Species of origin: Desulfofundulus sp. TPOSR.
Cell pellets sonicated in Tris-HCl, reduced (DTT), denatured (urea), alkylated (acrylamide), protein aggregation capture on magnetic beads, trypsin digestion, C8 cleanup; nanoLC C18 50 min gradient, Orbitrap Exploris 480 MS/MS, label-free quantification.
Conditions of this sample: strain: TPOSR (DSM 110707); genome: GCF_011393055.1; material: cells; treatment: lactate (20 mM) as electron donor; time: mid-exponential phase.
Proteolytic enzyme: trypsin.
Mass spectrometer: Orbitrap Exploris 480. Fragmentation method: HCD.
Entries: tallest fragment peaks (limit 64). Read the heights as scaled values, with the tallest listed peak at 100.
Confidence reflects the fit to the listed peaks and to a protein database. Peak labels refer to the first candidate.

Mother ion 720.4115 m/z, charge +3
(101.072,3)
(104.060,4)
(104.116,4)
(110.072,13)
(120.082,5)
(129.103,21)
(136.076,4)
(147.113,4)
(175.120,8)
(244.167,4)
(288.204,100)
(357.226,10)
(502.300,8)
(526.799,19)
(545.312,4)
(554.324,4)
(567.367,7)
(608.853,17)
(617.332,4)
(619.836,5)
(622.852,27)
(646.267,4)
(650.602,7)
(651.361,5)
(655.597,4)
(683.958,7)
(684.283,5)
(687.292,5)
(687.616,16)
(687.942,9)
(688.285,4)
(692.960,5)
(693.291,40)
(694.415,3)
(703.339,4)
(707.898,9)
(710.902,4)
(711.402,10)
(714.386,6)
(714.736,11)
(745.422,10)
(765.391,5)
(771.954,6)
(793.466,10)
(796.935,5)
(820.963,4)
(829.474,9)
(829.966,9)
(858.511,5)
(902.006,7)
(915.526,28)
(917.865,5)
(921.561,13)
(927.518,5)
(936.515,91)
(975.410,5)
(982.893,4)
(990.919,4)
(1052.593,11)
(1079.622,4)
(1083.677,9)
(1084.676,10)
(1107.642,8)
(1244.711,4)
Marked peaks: y1 +R = 175.120, y2 +L = 288.204, y4 +VD = 502.300, y5 +D = 617.332, y6 +K = 745.422, y7 +L = 858.511, y8 +G = 915.526, y9 +H = 1052.593, y9++ = 526.799, y10++ +W = 619.836, y13++ +PEK = 796.935, y15++ +PL = 902.006, b3 +SLR = 357.226, b5 +PL = 567.367, b7 +PE = 793.466, b8 +K = 921.561, b9 +W = 1107.642, b9++ = 554.324, b10 +H = 1244.711, b10++ = 622.852, b11++ +G = 651.361, b12++ +L = 707.898, b13++ +K = 771.954, b14++ +D = 829.474, b16++ +VD = 936.515, b9-H2O++ = 545.312, b14-NH3++ = 820.963, b16-H2O++ = 927.518, parent-NH3+++ = 714.736, Imm-H = 110.072
Peptide candidates: {"SLRPLPEKWHGLKDVDLR": "99%"}
Chemical formula: C98H159N29O26
Monoisotopic mass: 2158.2011 Da
Precursor mass error: +5.4 ppm
Bonds covered: 12 of 17
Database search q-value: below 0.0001
From protein: Lysine--tRNA ligase (lysS, A0A6N7IPM2)
Observed mass: 2158.213 Da
Stretches of unproven order: S1-R3, P4-L5, P6-E7, V15-D16